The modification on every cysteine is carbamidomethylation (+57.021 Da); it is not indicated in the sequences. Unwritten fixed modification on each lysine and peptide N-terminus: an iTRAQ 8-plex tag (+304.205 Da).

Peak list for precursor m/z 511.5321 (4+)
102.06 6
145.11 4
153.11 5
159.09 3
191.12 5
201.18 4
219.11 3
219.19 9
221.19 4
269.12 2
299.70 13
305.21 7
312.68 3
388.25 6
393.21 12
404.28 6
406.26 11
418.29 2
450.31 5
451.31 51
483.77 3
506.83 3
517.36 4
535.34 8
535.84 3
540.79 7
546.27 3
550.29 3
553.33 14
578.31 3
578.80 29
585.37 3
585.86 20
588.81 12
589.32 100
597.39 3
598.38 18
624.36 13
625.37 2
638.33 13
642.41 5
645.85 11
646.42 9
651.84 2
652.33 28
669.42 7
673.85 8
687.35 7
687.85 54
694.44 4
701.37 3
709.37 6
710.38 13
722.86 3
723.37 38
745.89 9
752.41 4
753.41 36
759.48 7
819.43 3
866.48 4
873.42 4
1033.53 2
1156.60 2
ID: unknown
Observed mass: 2042.099 Da

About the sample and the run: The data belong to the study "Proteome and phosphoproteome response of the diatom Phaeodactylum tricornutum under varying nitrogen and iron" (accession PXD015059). Organism(s): Phaeodactylum tricornutum. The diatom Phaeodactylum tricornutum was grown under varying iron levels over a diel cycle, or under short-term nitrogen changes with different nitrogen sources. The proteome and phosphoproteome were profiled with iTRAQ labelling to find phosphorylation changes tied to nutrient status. Experimental condition: material: cells. The protease used was trypsin. Analysis was carried out on LTQ Orbitrap Velos.